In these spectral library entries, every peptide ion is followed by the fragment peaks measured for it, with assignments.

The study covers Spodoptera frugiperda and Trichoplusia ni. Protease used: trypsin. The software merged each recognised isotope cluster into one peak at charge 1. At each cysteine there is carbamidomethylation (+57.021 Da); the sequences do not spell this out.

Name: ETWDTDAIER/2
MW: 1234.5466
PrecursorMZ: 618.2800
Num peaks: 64
110.07 122
120.08 66
129.07 36
129.10 88
130.07 140
130.09 34
132.08 64
136.08 79
140.07 189
141.10 32
147.11 55
158.08 78
158.09 40 y1-NH3
159.09 999 immonium W
159.11 170
170.06 84
175.12 352 y1
183.11 98
185.09 182
186.12 58
187.09 131
187.11 264
200.14 44
201.12 64
202.08 65
203.07 40
203.10 120 a2
211.11 75
213.09 90 b2-H2O
217.08 51 int DT
228.13 210
229.12 38
231.10 55 b2
231.17 60
260.14 54
269.12 53
282.18 50
285.09 129
287.13 56 y2-NH3
301.15 32
302.11 66 int WD
304.16 121 y2
316.15 66
371.16 78
381.16 58
385.18 37
389.17 177
399.17 39 b3-H2O
403.15 52 int DTDA
417.25 99 y3
474.26 36
488.28 414 y4
534.26 45
603.31 227 y5
704.36 433 y6
744.40 340
801.37 128 y7-H2O
819.38 503 y7
881.46 65
938.48 135
970.43 49
1005.46 237 y8
1051.56 52
1122.60 50
Confidence in the match: 99%